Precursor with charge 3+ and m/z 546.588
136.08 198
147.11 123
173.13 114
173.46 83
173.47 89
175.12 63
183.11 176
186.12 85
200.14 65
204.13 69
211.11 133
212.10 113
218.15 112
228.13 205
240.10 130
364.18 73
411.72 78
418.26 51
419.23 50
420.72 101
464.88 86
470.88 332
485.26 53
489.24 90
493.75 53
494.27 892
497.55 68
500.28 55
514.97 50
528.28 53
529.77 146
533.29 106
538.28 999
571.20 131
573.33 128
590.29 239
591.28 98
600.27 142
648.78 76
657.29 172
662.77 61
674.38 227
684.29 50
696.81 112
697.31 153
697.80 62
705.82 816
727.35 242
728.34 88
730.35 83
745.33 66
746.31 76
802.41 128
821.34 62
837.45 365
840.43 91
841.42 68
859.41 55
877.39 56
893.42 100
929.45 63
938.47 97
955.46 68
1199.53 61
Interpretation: LNPNDEDIHTANER
Probability correct: 99%
Also possible: none
Elemental formula: C66H104N22O27
Calculated monoisotopic mass: 1636.7441 Da
Share of listed intensity explained: 37%
Backbone bonds with an ion: 9 of 13
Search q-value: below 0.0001
Neutral mass: 1636.742 Da
Order not shown by the fragments: L1-N2, D5-E6, A11-E13
Assignments: 705.82 -> y12²⁺ | 470.88 -> y12³⁺ | 727.35 -> y6 | 590.29 -> y5 | 228.13 -> b2 | 657.29 -> y11²⁺ | 697.31 -> y12-H2O²⁺ isotope | 600.27 -> y10²⁺ | 211.11 -> b2-NH3 | 571.20 -> internal PNDED | 696.81 -> y12-H2O²⁺ | 420.72 -> y7²⁺ | 840.43 -> y7 | 489.24 -> y4 | 411.72 -> y7-H2O²⁺ | 648.78 -> y11-NH3²⁺ | 364.18 -> y6²⁺ | 955.46 -> y8 | 200.14 -> a2 | 175.12 -> y1 | 1199.53 -> y10

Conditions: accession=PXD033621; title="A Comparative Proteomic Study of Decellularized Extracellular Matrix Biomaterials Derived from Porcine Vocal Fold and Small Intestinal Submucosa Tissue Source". Sample: Sus scrofa. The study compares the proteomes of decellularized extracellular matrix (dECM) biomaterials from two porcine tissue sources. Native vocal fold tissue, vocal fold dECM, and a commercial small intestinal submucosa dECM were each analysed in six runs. Sample conditions: material: vocal fold; treatment: native (not decellularized). The proteins were cleaved with trypsin. The instrument was Orbitrap Fusion.